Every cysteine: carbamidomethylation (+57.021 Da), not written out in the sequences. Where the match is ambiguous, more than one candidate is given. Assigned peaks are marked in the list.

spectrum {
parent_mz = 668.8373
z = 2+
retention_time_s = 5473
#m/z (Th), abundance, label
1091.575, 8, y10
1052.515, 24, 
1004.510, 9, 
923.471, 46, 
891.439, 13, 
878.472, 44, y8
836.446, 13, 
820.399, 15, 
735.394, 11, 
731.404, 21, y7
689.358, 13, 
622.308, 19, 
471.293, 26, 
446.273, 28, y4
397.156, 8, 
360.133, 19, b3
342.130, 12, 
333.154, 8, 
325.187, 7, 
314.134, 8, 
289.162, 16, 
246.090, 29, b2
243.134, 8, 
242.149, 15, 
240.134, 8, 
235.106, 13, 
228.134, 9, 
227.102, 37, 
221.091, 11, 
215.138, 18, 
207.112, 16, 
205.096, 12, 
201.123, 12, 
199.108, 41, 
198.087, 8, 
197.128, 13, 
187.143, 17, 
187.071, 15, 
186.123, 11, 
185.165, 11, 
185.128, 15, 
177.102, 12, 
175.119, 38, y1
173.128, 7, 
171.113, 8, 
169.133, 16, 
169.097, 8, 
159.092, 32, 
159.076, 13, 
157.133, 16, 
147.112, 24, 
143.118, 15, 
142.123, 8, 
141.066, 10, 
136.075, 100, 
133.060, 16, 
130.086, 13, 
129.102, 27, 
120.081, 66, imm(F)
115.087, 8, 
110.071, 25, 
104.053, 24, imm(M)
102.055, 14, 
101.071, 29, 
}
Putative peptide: MNNVFGLDIGTR
Match probability: 0.99
Modified residues: none; Elemental formula: C57H93N17O18S; Calculated mass: 1335.6605 Da; Mass error: -0.4 ppm; Bond coverage: 6 of 11; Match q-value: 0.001; Neutral mass: 1335.660 Da

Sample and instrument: Multi-omics study (metagenomics, metatranscriptomics, metabolomics and metaproteomics) of fecal microbiomes from people with Parkinson's disease, people with idiopathic REM sleep behaviour disorder (a prodrome of Parkinson's disease) and healthy controls. These runs are label-free metaproteomics of stool samples, aimed at functional differences of the gut microbiome between the groups. Recorded for this sample: organism: human gut metagenome; material: feces. The protease here was trypsin. Note that the instrument was Q Exactive HF.